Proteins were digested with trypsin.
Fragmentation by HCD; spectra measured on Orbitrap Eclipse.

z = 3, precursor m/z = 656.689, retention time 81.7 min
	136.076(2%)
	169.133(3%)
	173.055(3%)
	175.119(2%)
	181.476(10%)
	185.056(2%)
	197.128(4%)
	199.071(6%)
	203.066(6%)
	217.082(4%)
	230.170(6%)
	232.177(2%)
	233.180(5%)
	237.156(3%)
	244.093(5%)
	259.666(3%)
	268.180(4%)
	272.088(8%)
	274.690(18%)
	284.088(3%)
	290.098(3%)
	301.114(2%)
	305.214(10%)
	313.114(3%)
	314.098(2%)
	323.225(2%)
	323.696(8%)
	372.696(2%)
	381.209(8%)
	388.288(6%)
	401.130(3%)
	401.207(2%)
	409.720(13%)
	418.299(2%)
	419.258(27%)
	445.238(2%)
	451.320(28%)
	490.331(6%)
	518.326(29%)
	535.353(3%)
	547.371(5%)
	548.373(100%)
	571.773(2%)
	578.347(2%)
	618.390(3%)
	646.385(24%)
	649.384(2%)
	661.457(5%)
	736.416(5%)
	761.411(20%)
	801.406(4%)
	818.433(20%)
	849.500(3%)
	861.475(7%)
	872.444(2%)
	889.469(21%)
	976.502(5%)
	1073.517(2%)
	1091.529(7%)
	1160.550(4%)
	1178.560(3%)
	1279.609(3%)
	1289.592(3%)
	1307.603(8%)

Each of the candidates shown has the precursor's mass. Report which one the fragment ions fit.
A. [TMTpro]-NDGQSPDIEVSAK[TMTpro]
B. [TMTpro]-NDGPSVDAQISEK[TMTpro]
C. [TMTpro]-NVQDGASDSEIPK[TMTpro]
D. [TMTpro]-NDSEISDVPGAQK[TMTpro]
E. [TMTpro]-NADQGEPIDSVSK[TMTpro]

[TMTpro]-NVQDGASDSEIPK[TMTpro], listed as C.

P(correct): 99%
Assignments: 173.06 is int DG, 185.06 is int SD-H2O, 199.07 is int SE-H2O, 203.07 is int SD, 217.08 is int SE, 244.09 is int QD, 272.09 is int SDS-H2O, 274.69 is y2^2, 290.10 is int SDS, 301.11 is int QDG, 305.21 is whole tag, 419.26 is b1, 451.32 is y1, 490.33 is a2, 518.33 is b2, 548.37 is y2, 618.39 is a3, 646.39 is b3, 661.46 is y3, 761.41 is b4, 801.41 is b5-NH3, 818.43 is b5, 861.48 is a6, 872.44 is b6-NH3, 889.47 is b6, 976.50 is b7, 1073.52 is b8-H2O, 1091.53 is b8, 1160.55 is b9-H2O, 1178.56 is b9, 1279.61 is a10, 1289.59 is b10-H2O, 1307.60 is b10